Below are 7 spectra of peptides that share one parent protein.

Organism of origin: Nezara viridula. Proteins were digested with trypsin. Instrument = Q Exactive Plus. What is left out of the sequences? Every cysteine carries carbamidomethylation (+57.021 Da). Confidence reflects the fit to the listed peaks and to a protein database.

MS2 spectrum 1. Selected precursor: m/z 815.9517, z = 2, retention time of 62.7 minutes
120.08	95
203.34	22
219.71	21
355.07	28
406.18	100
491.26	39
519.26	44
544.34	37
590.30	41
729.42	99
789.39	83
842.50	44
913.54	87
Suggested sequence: [Gln->pyro-Glu]-QFFLAQALGQGVQLK - secure, 99%
Peak labels:
immonium F	120.08
b3	406.18
a4	491.26
b4	519.26
y5	544.34
b5	590.30
y7	729.42
b7	789.39
y8	842.50
y9	913.54

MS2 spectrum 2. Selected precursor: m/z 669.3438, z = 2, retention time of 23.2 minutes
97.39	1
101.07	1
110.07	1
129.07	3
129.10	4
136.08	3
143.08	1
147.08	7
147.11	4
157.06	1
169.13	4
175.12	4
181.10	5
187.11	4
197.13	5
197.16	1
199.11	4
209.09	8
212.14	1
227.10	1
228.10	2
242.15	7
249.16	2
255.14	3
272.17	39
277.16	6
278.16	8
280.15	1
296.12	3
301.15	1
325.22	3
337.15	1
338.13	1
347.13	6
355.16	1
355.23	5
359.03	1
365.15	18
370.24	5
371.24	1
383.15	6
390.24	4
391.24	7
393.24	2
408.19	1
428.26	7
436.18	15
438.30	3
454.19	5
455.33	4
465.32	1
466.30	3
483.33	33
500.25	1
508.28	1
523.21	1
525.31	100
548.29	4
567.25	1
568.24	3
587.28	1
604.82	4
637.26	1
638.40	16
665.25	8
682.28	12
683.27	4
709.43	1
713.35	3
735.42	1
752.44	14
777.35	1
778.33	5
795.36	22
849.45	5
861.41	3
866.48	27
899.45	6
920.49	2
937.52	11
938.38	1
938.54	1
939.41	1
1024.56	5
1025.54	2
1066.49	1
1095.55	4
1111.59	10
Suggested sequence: EPSSANNLPGVPR - secure, 99%
Peak labels:
internal VP-CO	169.13
y1	175.12
internal VP	197.13
a2	199.11
b2-H2O	209.09
b2	227.10
y2-NH3	255.14
y2	272.17
b3-H2O	296.12
y3	371.24
b4-H2O	383.15
y4	428.26
b5-H2O	454.19
y5-NH3	508.28
y5	525.31
b6-H2O	568.24
y12 2+	604.82
y6	638.40
b7-H2O	682.28
y7-NH3	735.42
y7	752.44
b8-H2O	795.36
y8-NH3	849.45
y8	866.48
y9-NH3	920.49
y9	937.52
y10	1024.56
y11	1111.59

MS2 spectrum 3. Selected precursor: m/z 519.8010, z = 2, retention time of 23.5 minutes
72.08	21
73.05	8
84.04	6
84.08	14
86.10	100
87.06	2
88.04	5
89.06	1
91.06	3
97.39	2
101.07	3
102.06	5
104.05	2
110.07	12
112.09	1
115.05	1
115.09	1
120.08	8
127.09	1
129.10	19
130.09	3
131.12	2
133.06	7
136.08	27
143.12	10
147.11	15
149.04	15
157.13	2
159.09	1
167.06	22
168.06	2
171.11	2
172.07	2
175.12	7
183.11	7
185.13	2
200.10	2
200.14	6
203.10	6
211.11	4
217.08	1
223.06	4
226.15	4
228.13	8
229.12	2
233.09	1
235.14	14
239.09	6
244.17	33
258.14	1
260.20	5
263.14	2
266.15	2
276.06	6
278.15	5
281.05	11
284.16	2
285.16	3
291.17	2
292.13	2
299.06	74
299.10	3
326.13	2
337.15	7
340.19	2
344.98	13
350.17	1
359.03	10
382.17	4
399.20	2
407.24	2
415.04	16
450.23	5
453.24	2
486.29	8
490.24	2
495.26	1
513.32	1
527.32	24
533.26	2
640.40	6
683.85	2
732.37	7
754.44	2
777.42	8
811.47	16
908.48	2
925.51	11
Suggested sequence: INGNLPSVPK - secure, 99%
Peak labels:
immonium V	72.08
immonium K-NH3	84.08
immonium L/I	86.10
immonium N	87.06
y1-H2O	129.10
y1-NH3	130.09
y1	147.11
a2	200.14
b2-NH3	211.11
y2-H2O	226.15
b2	228.13
y2	244.17
internal PSV-H2O	266.15
internal PSV	284.16
b3	285.16
b4-NH3	382.17
b4	399.20
b5-NH3	495.26
y5	527.32
y6	640.40
y7	754.44
b8-H2O	777.42
y8	811.47
y9-NH3	908.48
y9	925.51

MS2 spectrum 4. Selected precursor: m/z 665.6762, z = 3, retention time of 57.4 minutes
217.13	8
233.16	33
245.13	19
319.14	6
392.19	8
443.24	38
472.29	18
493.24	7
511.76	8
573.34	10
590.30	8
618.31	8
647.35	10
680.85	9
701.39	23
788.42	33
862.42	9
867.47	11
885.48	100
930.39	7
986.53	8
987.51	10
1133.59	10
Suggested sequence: IFGNWPFFTPSQTSPIR - secure, 99%
Peak labels:
internal PF-CO	217.13
a2	233.16
internal PF	245.13
internal FGN	319.14
internal PFF	392.19
y8 2+	443.24
y4	472.29
internal PFFT	493.24
y5	573.34
b5	618.31
y12-NH3 2+	680.85
y6	701.39
y7	788.42
b7	862.42
y8-H2O	867.47
y8	885.48
y9	986.53
y10	1133.59

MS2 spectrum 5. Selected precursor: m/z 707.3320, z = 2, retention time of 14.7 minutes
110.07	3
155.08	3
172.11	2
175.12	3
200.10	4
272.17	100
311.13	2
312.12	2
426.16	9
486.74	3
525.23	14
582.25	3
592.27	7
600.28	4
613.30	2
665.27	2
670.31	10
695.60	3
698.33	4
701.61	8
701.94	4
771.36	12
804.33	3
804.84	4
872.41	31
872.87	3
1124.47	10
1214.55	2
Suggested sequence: QAENVTTGPEDPR - secure, 99%
Peak labels:
internal GP	155.08
a2	172.11
y1	175.12
b2	200.10
y2	272.17
b3-H2O	311.13
b3-NH3	312.12
b4-NH3	426.16
b5-NH3	525.23
y5	613.30
y6	670.31
precursor-H2O 2+	698.33
y7	771.36
y8	872.41
b11-H2O	1124.47
y11	1214.55

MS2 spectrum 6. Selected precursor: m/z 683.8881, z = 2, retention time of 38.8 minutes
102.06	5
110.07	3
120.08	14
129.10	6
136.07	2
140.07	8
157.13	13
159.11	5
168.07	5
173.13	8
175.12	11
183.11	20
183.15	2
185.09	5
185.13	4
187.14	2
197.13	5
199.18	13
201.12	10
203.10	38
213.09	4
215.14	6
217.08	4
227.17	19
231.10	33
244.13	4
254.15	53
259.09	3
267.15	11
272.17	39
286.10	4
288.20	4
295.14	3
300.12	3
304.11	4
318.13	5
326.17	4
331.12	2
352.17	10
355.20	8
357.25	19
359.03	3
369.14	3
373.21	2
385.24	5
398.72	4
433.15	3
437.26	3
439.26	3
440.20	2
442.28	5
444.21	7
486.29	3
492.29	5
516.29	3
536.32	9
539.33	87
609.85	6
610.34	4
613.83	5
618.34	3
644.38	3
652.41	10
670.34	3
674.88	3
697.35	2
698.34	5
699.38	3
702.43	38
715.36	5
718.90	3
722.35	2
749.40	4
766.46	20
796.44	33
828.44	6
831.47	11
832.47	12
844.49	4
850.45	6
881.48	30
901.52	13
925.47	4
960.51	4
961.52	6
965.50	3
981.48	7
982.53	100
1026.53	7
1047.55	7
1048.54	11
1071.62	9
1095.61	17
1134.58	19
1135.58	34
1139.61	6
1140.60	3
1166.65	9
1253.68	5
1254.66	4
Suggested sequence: LSAITDNLPGIPR - secure, 99%
Peak labels:
internal AI-CO	157.13
a2	173.13
y1	175.12
b2-H2O	183.11
internal AI	185.13
internal IT-CO	187.14
internal IT-H2O	197.13
b2	201.12
internal IT	215.14
internal TD	217.08
b3-H2O	254.15
y2	272.17
internal TDN	331.12
a4	357.25
internal SAIT	373.21
b4	385.24
y4	442.28
internal ITDN	444.21
b5	486.29
y5	539.33
y12-H2O 2+	618.34
y6	652.41
precursor-H2O 2+	674.88
b7-H2O	697.35
b7-NH3	698.34
b7	715.36
y7	766.46
b8	828.44
y8	881.48
b10-NH3	965.50
y11	1166.65
y12	1253.68
Likely co-fragmented peptide: TESSEEPLGFLR, 2+, precursor 682.84. Ions: b2 231.10, y2 288.20, b3 318.13, y4 492.29, y6 702.43, y7 831.47, y8 960.51, y9 1047.55, y10 1134.58

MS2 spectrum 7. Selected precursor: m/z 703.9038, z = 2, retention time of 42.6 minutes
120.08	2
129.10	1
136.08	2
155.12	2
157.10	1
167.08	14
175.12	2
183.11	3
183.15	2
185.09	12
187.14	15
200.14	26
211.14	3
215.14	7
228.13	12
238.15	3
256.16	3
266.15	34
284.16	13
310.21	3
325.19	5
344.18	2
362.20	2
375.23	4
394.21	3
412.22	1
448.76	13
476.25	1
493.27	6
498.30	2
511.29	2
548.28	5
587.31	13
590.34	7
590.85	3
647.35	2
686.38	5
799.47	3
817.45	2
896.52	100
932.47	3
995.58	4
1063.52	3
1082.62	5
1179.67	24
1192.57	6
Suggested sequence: NLPSVPIVPDISR - secure, 99%
Peak labels:
internal PS-CO	157.10
internal PS-H2O	167.08
y1	175.12
internal LP-CO	183.15
internal PS	185.09
a2	200.14
internal LP	211.14
b2	228.13
internal PSV-H2O	266.15
internal PSV	284.16
internal VPI	310.21
b3	325.19
y3	375.23
b4-H2O	394.21
b4	412.22
y8 2+	448.76
b5-H2O	493.27
y9 2+	498.30
b5	511.29
y5	587.31
y11 2+	590.34
y6	686.38
y7	799.47
y8	896.52
y9	995.58
y10	1082.62
y11	1179.67
Likely co-fragmented peptide: TIEMDGLVWGASK, 2+, precursor 703.85. Ions: b2 215.14, b3 344.18, y4 362.20, y5 548.28, y6 647.35, y8 817.45, y10 1063.52, y11 1192.57

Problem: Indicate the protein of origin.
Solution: Uncharacterized protein (NEZAVI_LOCUS11039, A0A9P0MP64).